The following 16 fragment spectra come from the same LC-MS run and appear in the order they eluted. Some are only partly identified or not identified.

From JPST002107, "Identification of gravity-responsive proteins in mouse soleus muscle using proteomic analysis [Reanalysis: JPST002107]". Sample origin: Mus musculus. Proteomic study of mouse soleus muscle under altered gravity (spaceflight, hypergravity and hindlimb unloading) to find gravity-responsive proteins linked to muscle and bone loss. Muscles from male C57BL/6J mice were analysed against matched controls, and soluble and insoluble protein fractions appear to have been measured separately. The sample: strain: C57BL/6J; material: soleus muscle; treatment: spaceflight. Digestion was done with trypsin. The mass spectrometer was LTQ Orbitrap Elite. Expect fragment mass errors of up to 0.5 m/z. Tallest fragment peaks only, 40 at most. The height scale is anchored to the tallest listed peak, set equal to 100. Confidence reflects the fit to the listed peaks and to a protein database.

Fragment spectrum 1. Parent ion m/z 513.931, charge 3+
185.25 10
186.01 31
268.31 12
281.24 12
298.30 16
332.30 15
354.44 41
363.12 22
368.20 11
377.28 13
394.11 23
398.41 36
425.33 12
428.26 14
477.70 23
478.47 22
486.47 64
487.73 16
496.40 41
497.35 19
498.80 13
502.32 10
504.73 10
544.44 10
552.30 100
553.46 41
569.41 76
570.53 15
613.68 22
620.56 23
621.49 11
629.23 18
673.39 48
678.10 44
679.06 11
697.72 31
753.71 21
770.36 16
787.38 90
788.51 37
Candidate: no confident match
Observed mass: 1538.771 Da

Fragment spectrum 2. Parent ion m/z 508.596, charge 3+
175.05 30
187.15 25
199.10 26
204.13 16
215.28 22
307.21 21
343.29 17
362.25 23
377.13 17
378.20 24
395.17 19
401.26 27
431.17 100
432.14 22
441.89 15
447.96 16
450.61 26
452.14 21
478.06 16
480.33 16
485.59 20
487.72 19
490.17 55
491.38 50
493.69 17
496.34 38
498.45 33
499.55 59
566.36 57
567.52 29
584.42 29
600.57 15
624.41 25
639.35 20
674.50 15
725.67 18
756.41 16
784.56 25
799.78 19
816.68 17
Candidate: [Carbamidomethyl]-ADVKGGTLTQYEGK
Match probability: 25%
Other possibilities: ADVK[Carbamidomethyl]GGTLTQYEGK - 5%
Positional isomers that this scan does not fully resolve.
Observed mass: 1522.766 Da
Explained peaks under the best match: 204.13: y2, 496.34: y4, 624.41: y5, 343.29: b3, 187.15: y2-17, 441.89: b9-18(2+)

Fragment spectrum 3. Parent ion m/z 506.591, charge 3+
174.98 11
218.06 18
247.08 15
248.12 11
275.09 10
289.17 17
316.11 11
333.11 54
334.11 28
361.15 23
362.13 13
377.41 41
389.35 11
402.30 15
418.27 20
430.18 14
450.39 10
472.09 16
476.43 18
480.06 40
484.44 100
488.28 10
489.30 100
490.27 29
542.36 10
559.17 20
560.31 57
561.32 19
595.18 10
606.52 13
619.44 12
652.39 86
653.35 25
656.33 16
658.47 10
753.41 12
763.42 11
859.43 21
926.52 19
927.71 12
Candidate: [Carbamidomethyl]-KATDAEADVASLNR
Match probability: 15%
Other possibilities: K[Carbamidomethyl]ATDAEADVASLNR - 5%; KATD[Carbamidomethyl]AEADVASLNR - 5%; KATDAE[Carbamidomethyl]ADVASLNR - 5%
Positional isomers that this scan does not fully resolve.
Observed mass: 1516.751 Da
Explained peaks under the best match: 289.17: y2, 402.30: y3, 489.30: y4, 560.31: y5, 859.43: b8, 430.18: b8(2+), 480.06: b9(2+), 542.36: y5-18, 656.33: b6-17, 606.52: b12-18(2+), 490.27: y4 13C, 561.32: y5 13C

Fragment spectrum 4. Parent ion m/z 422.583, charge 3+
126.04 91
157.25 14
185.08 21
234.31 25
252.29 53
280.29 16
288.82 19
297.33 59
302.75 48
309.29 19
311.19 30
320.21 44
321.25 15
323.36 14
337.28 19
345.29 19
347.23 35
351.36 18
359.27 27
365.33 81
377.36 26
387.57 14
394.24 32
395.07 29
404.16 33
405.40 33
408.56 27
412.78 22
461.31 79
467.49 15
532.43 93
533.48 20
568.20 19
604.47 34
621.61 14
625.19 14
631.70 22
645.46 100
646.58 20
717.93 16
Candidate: GGVHVK[Carbamyl]LANLSK
Match probability: 75%
Other possibilities: [Carbamyl]-GGVHVKLANLSK - 10%
Positional isomers that this scan does not fully resolve.
Protein match: Creatine kinase M-type (Ckm, P07310)
Protein positions: 293-304
Observed mass: 1264.727 Da
Explained peaks under the best match: 234.31: y2, 347.23: y3, 461.31: y4, 532.43: y5, 645.46: y6, 323.36: y6(2+), 351.36: b4, 311.19: b6(2+), 533.48: y5 13C, 646.58: y6 13C

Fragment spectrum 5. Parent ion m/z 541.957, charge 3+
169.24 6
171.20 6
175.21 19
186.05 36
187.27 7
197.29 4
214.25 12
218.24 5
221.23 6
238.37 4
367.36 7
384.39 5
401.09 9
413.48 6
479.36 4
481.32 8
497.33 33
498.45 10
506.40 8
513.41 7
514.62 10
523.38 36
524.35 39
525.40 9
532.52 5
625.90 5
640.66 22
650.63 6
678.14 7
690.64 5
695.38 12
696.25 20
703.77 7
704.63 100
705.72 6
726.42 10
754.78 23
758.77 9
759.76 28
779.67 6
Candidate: ASGKGPHVRAD[Carbamidomethyl]SVSAK
Match probability: 15%
Other possibilities: ASGKGPH[Carbamidomethyl]VRADSVSAK - 15%; [Carbamidomethyl]-ASGKGPHVRADSVSAK - 5%
Positional isomers that this scan does not fully resolve.
Observed mass: 1622.849 Da
Explained peaks under the best match: 218.24: y2, 640.66: y12(2+), 401.09: b5, 703.77: b14(2+), 481.32: b10(2+) or b6-17

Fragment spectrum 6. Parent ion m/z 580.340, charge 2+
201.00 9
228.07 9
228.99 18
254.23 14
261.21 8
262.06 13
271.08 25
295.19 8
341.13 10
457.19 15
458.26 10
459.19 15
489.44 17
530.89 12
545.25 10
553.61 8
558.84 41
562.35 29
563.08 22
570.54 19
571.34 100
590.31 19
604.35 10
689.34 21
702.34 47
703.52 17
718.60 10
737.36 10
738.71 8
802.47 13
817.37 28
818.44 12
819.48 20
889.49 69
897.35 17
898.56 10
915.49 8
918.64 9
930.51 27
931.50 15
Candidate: VK[Carbamyl]SLVTLDGGK
Match probability: 85%
Other possibilities: [Carbamyl]-VKSLVTLDGGK - 5%
Positional isomers that this scan does not fully resolve.
Modifications: carbamylation on K2
Bond coverage: 6 of 10
Protein match: Fatty acid-binding protein, heart (Fabp3, P11404)
Protein positions: 81-91
Observed mass: 1158.665 Da
Order not fixed by the main ion series: T6-D8, G9-K11
Explained peaks under the best match: 261.21: y3, 590.31: y6, 689.34: y7, 802.47: y8, 889.49: y9, 530.89: y10(2+), 271.08: b2, 254.23: b2-17, 341.13: b3-17, 571.34: parent-18(2+)

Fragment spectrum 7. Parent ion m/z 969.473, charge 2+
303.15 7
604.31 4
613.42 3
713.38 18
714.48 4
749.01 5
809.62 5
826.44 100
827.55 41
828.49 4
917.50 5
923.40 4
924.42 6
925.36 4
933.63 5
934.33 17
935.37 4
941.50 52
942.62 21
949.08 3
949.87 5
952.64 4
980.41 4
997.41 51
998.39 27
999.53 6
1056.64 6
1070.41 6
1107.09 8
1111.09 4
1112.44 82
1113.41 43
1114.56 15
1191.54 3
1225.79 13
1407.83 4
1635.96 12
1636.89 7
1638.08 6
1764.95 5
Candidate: [Carbamidomethyl]-AYTGREFDDLPLAEQR
Match probability: 15%
Other possibilities: AYTGRE[Carbamidomethyl]FDDLPLAEQR - 15%; AYTGREFD[Carbamidomethyl]DLPLAEQR - 10%
Positional isomers that this scan does not fully resolve.
Observed mass: 1936.931 Da
Explained peaks under the best match: 303.15: y2, 713.38: y6, 826.44: y7, 941.50: y8, 1056.64: y9, 997.41: b8, 1112.44: b9, 613.42: b10(2+), 923.40: y8-18, 924.42: y8-17, 980.41: b8-17, 714.48: y6 13C, 827.55: y7 13C, 925.36: y8-17 13C, 942.62: y8 13C, 998.39: b8 13C, 1113.41: b9 13C

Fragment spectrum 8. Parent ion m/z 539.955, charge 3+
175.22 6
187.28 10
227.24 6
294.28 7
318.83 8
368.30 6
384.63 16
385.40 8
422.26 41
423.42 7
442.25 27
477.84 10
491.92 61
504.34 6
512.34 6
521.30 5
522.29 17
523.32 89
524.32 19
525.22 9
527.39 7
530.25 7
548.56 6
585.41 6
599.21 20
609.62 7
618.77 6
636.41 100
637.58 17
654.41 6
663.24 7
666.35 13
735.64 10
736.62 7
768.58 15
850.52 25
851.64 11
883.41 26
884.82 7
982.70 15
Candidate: [Carbamidomethyl]-LKGADPEDVITGAFK
Match probability: 40%
Other possibilities: LK[Carbamidomethyl]GADPEDVITGAFK - 15%; LKGAD[Carbamidomethyl]PEDVITGAFK - 10%
Positional isomers that this scan does not fully resolve.
Observed mass: 1616.843 Da
Explained peaks under the best match: 294.28: y2, 422.26: y4, 523.32: y5, 636.41: y6, 318.83: y6(2+), 368.30: y7(2+), 850.52: y8, 768.58: b7, 384.63: b7(2+), 883.41: b8, 442.25: b8(2+), 491.92: b9(2+), 548.56: b10(2+), 599.21: b11(2+), 423.42: y4 13C, 637.58: y6 13C, 851.64: y8 13C

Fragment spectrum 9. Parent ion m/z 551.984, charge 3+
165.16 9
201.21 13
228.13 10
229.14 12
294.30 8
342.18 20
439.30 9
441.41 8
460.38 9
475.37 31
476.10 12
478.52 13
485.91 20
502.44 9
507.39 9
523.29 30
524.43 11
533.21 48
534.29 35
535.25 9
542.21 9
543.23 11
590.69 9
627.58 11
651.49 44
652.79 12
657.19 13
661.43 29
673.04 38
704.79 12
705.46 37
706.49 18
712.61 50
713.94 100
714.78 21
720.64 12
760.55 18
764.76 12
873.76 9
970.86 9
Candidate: VKNTFN[Deamidated]GKLPFLFK
Match probability: 98%
Other possibilities: nothing close
Modifications: deamidation on N6
Bond coverage: 7 of 13
Protein match: Mannose-6-phosphate isomerase (Mpi, Q924M7)
Protein positions: 86-99
Observed mass: 1652.930 Da
Order not fixed by the main ion series: V1-K2, T4-F5, G7-K8, P10-L12, F13-K14
Explained peaks: 294.30: y2, 651.49: y5, 764.76: y6, 475.37: y8(2+), 533.21: y9(2+), 657.19: y11(2+), 713.94: y12(2+), 228.13: b2, 342.18: b3, 705.46: b6, 502.44: b9(2+), 706.49: b6 13C

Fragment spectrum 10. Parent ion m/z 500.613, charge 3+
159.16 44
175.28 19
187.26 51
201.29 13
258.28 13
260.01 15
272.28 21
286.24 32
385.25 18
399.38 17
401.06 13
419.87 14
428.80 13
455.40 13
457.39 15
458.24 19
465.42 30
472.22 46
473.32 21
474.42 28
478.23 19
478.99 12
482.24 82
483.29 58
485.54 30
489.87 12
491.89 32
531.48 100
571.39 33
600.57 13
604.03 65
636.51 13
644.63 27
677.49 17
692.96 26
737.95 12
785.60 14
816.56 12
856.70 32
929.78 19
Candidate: H[Oxidation]GC[Carbamidomethyl]TVLTALGTILK
Match probability: 70%
Other possibilities: nothing close
Observed mass: 1498.817 Da
Explained peaks: 187.26: y3(2+), 474.42: y4, 531.48: y5, 644.63: y6, 816.56: y8, 929.78: y9, 465.42: y9(2+), 472.22: b4, 571.39: b5, 286.24: b5(2+), 785.60: b7, 428.80: b8(2+), 485.54: b9(2+), 677.49: b13(2+), 636.51: y12-18(2+), 419.87: b8-18(2+)

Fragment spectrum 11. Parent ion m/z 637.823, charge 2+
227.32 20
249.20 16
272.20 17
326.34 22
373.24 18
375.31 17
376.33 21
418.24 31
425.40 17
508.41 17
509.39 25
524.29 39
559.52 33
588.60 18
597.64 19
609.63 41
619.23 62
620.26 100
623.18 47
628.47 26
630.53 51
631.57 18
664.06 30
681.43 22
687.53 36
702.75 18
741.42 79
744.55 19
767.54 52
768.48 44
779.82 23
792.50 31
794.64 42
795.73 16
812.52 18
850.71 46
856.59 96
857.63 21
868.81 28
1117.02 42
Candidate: [Carbamyl]-DLFDPIIQDR
Match probability: 55%
Other possibilities: nothing close
Observed mass: 1273.631 Da
Explained peaks: 418.24: y3, 741.42: y6, 856.59: y7, 1117.02: y9, 272.20: b2, 744.55: b6

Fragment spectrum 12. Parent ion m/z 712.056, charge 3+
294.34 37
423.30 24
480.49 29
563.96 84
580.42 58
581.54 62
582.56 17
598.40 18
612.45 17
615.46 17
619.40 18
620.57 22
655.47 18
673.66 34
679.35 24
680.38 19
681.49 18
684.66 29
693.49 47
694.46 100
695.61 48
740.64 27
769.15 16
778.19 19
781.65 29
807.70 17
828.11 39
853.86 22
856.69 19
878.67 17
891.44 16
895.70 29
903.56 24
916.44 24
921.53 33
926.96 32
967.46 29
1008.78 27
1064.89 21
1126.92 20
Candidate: RAVEK[Carbamyl]LSVEALNSLTGEFK
Match probability: 85%
Other possibilities: [Carbamyl]-RAVEKLSVEALNSLTGEFK - 5%
Positional isomers that this scan does not fully resolve.
Modifications: carbamylation on K5
Bond coverage: 9 of 18
Protein match: Creatine kinase M-type (Ckm, P07310)
Protein positions: 152-170
Observed mass: 2133.146 Da
Order not fixed by the main ion series: R1-L6, S7-A10, F18-K19
Explained peaks under the best match: 294.34: y2, 423.30: y3, 480.49: y4, 581.54: y5, 694.46: y6, 781.65: y7, 895.70: y8, 1008.78: y9, 740.64: b6, 1126.92: b10, 563.96: b10(2+), 620.57: b11(2+), 828.11: b15(2+), 856.69: b16(2+), 878.67: y8-17, 582.56: y5 13C, 695.61: y6 13C

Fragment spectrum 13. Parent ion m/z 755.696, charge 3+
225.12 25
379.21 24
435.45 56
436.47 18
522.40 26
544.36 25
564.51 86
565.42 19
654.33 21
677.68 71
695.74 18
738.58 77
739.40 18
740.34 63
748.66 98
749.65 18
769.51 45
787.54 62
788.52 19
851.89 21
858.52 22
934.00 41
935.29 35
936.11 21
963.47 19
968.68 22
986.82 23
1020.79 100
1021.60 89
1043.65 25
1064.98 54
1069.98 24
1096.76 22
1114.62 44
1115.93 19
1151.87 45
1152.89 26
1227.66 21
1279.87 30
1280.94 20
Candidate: HSGDFGADAQGAMSK[Carbamidomethyl]ALELFR
Match probability: 50%
Other possibilities: HSGDFGADAQGAM[Carbamidomethyl]SKALELFR - 25%
Positional isomers that this scan does not fully resolve.
Observed mass: 2264.066 Da
Explained peaks under the best match: 435.45: y3, 564.51: y4, 677.68: y5, 748.66: y6, 1020.79: y8, 1151.87: y9, 1279.87: y11, 740.34: y13(2+), 935.29: y17(2+), 1064.98: y20(2+), 544.36: b5, 787.54: b8, 858.52: b9, 1043.65: b11, 522.40: b11(2+), 1114.62: b12, 695.74: y12-18(2+), 769.51: b8-18, 968.68: b10-18, 1227.66: b13-18, 436.47: y3 13C, 565.42: y4 13C, 749.65: y6 13C, 788.52: b8 13C, 1152.89: y9 13C, 1280.94: y11 13C

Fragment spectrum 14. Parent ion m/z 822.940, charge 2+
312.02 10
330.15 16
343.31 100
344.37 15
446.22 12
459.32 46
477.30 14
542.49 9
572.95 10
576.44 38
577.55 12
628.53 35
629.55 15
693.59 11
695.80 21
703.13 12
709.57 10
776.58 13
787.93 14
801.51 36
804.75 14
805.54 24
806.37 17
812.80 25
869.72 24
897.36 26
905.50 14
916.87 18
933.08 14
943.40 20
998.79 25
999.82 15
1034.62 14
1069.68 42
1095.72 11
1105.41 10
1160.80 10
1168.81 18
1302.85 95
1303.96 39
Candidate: [Carbamyl]-ANTFVAELKGLDPAR
Match probability: 90%
Other possibilities: nothing close
Modifications: carbamylation on the N-terminus
Bond coverage: 7 of 14
Protein match: Malate dehydrogenase, mitochondrial (Mdh2, P08249)
Protein positions: 177-191
Observed mass: 1643.865 Da
Order not fixed by the main ion series: A1-T3, L8-K9, G10-D12, P13-R15
Explained peaks: 343.31: y3, 628.53: y6, 869.72: y8, 998.79: y9, 1069.68: y10, 1168.81: y11, 330.15: b3, 477.30: b4, 576.44: b5, 776.58: b7, 1302.85: b12, 459.32: b4-18, 577.55: b5 13C, 629.55: y6 13C, 999.82: y9 13C, 1303.96: b12 13C

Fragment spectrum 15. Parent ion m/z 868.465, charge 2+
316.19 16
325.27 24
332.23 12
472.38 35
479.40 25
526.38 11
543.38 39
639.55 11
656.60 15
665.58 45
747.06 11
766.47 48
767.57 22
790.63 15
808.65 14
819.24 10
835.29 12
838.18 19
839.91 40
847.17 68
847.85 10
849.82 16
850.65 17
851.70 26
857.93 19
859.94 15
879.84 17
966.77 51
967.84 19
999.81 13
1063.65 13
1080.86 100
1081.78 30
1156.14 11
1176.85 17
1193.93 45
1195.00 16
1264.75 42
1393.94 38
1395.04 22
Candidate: [Carbamyl]-LSVEALNSLTGEFKGK
Match probability: 85%
Other possibilities: nothing close
Modifications: carbamylation on the N-terminus
Bond coverage: 12 of 15
Protein match: Creatine kinase M-type (Ckm, P07310)
Protein positions: 157-172
Observed mass: 1734.915 Da
Order not fixed by the main ion series: G11-E12, K14-K16
Explained peaks: 332.23: y3, 479.40: y4, 665.58: y6, 766.47: y7, 879.84: y8, 966.77: y9, 1080.86: y10, 1193.93: y11, 1264.75: y12, 1393.94: y13, 747.06: y14(2+), 790.63: y15(2+), 472.38: b4, 543.38: b5, 656.60: b6, 1063.65: y10-17, 1176.85: y11-17, 325.27: b3-18, 859.94: parent-18(2+), 767.57: y7 13C, 967.84: y9 13C, 1081.78: y10 13C, 1195.00: y11 13C, 1395.04: y13 13C

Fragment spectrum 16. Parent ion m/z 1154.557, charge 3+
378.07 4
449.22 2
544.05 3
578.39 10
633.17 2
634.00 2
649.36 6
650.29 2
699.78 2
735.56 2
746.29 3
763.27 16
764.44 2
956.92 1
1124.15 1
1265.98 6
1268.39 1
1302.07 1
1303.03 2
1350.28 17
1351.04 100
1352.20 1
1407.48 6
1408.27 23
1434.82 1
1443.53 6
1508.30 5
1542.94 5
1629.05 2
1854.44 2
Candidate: [Carbamidomethyl]-C[Carbamidomethyl]C[Carbamidomethyl]AEANPPAC[Carbamidomethyl]YGTVLAEFQPLVEEPKNLVK
Match probability: 40%
Other possibilities: nothing close
Observed mass: 3460.649 Da
Explained peaks: 1265.98: y11, 1350.28: y24(2+), 1407.48: y25(2+), 1542.94: y28(2+), 378.07: b2, 449.22: b3, 578.39: b4, 649.36: b5, 763.27: b6, 1408.27: b12, 746.29: b6-17, 650.29: b5 13C, 764.44: b6 13C